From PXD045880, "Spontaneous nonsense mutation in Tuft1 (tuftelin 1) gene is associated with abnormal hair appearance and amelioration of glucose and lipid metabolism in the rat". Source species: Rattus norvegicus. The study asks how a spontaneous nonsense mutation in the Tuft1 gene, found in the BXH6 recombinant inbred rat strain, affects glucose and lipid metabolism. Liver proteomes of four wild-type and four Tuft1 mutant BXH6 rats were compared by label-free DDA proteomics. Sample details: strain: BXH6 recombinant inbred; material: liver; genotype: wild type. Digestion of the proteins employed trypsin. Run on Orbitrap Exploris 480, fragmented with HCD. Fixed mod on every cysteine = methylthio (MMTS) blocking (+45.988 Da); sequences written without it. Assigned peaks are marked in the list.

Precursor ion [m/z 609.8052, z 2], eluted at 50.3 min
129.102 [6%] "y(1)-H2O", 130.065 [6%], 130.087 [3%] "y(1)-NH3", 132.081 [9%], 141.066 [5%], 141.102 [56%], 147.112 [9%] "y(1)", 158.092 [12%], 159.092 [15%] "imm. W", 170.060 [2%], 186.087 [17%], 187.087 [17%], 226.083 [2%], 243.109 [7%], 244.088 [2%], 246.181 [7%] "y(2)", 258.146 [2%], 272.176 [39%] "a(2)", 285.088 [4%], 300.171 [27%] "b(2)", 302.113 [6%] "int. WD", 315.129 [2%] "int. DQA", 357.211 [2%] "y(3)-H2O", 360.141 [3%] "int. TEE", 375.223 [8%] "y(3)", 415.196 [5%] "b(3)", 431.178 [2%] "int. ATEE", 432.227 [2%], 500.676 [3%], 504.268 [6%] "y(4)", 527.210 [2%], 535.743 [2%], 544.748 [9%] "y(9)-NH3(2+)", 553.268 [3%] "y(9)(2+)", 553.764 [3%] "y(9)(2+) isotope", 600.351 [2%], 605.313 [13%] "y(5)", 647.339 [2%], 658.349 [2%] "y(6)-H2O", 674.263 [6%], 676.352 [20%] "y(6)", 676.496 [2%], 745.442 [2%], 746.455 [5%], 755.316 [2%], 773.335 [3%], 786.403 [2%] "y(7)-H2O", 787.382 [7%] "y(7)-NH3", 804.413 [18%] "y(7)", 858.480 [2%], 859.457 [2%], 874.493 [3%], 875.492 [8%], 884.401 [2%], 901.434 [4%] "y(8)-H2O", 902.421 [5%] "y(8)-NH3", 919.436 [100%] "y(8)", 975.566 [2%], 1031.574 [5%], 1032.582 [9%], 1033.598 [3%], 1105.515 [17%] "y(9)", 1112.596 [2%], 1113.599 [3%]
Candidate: LWDQATEEVK [high]
Modified residues: none
Elemental formula: C54H83N13O19
Mass error: +2.5 ppm
Cleavages seen: 9 of 9
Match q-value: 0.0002
Protein match: Retinol dehydrogenase 7 (Rdh7, P55006)
Protein positions: 226-235
Organism: Rattus norvegicus